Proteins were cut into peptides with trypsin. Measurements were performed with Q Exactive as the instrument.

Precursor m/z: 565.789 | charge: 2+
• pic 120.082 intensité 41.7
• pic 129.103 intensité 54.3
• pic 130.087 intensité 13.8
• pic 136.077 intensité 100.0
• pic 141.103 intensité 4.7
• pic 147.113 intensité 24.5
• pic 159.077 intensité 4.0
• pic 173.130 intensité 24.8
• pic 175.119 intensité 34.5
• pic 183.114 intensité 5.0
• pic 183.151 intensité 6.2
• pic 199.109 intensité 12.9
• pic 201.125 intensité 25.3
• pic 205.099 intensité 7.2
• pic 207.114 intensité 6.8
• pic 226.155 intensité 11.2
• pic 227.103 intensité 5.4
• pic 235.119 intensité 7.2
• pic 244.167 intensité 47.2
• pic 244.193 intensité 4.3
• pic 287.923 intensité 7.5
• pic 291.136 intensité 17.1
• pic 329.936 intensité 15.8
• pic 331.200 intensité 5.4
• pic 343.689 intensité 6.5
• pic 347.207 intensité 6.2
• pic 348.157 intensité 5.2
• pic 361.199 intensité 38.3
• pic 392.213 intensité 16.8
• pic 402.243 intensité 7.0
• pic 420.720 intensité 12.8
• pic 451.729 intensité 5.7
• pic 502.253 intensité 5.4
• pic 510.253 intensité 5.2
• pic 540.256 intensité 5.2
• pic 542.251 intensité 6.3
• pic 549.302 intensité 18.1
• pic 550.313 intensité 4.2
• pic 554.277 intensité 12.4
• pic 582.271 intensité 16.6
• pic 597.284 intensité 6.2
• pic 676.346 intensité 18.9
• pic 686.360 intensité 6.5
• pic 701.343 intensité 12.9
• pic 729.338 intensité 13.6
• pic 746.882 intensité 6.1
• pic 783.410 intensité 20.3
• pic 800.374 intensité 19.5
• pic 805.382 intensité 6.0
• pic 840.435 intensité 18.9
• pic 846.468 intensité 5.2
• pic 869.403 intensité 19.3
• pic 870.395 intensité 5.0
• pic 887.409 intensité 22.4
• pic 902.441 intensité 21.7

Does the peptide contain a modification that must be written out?
Yes - formylation on the N-terminus.

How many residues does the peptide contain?
Residues: 10.

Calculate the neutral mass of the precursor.
(m/z − 1.00728) × 2 = 1129.563 Da.

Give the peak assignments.
y1 at 147.113 | y2 at 244.167 | y3 at 331.200 | y5 at 549.302 | y6 at 686.360 | y6²⁺ at 343.689 | y7 at 783.410 | y7²⁺ at 392.213 | y8 at 840.435 | y8²⁺ at 420.720 | y9²⁺ at 502.253 | b2 at 291.136 | b3 at 348.157 | b5 at 582.271 | b6 at 729.338 | b7 at 800.374 | b8 at 887.409 | y1-H2O at 129.103 | y1-NH3 at 130.087 | y2-H2O at 226.155 | b8-H2O at 869.403 | a5 at 554.277 | a6 at 701.343 | internal AS at 159.077 | internal PH at 235.119 | internal PHFAS at 540.256 | imm F at 120.082 | imm Y at 136.077

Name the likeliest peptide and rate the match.
[+27.9949]-VYGPHFASPK
Reliability: 90%

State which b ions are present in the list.
b2, b3, b5, b6, b7 and b8.

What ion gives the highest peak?
Identity of m/z 136.077: imm Y - the immonium ion of tyrosine.

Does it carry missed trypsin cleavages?
No, none.

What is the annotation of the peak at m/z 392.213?
You are looking at y7²⁺ at m/z 392.213, which corresponds to the last 7 residues (PHFASPK), charge 2+.